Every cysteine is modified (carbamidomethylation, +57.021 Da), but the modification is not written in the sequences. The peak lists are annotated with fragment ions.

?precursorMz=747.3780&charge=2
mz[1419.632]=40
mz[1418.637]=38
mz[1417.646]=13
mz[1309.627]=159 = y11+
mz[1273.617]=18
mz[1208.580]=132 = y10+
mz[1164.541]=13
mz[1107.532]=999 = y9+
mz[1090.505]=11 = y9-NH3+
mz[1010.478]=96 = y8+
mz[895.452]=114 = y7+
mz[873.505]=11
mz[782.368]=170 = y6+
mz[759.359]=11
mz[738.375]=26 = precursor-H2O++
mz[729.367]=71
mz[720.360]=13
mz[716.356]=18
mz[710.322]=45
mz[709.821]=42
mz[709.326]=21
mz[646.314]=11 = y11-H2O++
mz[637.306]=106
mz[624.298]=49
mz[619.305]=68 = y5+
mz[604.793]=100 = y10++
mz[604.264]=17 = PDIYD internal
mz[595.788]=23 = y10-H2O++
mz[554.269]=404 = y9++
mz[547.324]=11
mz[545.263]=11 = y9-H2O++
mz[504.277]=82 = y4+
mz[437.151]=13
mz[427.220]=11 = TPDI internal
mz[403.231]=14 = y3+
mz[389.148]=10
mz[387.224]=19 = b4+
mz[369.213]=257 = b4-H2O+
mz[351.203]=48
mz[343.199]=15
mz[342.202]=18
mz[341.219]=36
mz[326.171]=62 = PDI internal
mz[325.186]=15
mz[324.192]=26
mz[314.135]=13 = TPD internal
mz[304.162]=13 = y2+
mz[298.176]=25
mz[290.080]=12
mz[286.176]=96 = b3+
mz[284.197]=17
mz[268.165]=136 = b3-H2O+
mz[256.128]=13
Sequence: ALTTPDIYDTVER
How sure: confident
PTMs: none | Monoisotopic mass: 1492.7409 Da | Precursor mass error: +0.3 ppm | Intensity explained: 80% | Backbone bonds with an ion: 10 of 12 | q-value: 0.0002 | Source protein: 4-hydroxyphenylpyruvate dioxygenase (hppD, Q1D8M0) | Protein positions: 243-255 | Protein's organism: Myxococcus xanthus | Precursor neutral mass: 1492.741 Da | Cleavage: one end was not made by the enzyme

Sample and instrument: Sample organism: Myxococcus xanthus DK 1622. Experimental condition: strain: DK1622 background; material: cells. enzyme=trypsin. Fragment spectra were generated by HCD and measured on Orbitrap Exploris 480.